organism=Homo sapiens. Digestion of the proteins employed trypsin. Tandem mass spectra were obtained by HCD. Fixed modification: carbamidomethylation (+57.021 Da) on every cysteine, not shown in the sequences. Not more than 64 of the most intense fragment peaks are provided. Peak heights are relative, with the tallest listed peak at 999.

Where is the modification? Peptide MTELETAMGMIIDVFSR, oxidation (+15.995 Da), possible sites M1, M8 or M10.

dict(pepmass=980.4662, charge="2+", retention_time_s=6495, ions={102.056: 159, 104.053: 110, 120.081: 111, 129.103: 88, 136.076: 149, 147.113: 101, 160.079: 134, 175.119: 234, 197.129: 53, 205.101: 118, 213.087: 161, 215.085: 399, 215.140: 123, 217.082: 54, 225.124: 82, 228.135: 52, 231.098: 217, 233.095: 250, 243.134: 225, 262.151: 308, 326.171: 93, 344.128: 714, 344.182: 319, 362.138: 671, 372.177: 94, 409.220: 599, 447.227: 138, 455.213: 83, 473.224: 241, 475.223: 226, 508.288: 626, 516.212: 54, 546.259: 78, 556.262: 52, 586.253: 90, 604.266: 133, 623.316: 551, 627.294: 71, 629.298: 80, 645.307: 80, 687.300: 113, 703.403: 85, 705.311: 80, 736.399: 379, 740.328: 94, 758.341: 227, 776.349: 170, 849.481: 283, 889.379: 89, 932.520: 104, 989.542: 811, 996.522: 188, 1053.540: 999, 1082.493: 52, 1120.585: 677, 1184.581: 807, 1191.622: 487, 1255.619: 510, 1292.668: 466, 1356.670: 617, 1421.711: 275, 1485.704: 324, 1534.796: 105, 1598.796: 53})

What is seen for y8 at 996.522 and y9 at 1053.540 fits M10 and does not fit M8. The assignment to M10 agrees with b3 at 362.138, y9 at 1053.540 and y10 at 1184.581, while the assignment to M1 does not. The modified residue is M10: MTELETAMGM(ox)IIDVFSR.

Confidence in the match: 99%
Assigned peaks: imm E at 102.056 | imm M at 104.053 | imm F at 120.081 | y1 at 175.119 | a2 at 205.101 | internal TE-H2O at 213.087 | b2-H2O at 215.085 | internal EL-CO at 215.140 | internal EL-H2O at 225.124 | internal TE at 231.098 | b2 at 233.095 | internal EL at 243.134 | y2 at 262.151 | internal TEL-H2O at 326.171 | b3-H2O at 344.128 | internal TEL at 344.182 | b3 at 362.138 | internal ELE at 372.177 | y3 at 409.220 | a4 at 447.227 | internal TELE at 473.224 | b4 at 475.223 | y4 at 508.288 | b5-H2O at 586.253 | b5 at 604.266 | y5 at 623.316 | b6-H2O at 687.300 | b6 at 705.311 | y6 at 736.399 | b7-H2O at 758.341 | b7 at 776.349 | y7 at 849.481 | b8-H2O at 889.379 | y8-CH4SO at 932.520 | y9-CH4SO at 989.542 | y8 at 996.522 | y9 at 1053.540 | y10-CH4SO at 1120.585 | y10 at 1184.581 | y11-CH4SO at 1191.622 | y11 at 1255.619 | y12-CH4SO at 1292.668 | y12 at 1356.670 | y13-CH4SO at 1421.711 | y13 at 1485.704 | y14-CH4SO at 1534.796 | y14 at 1598.796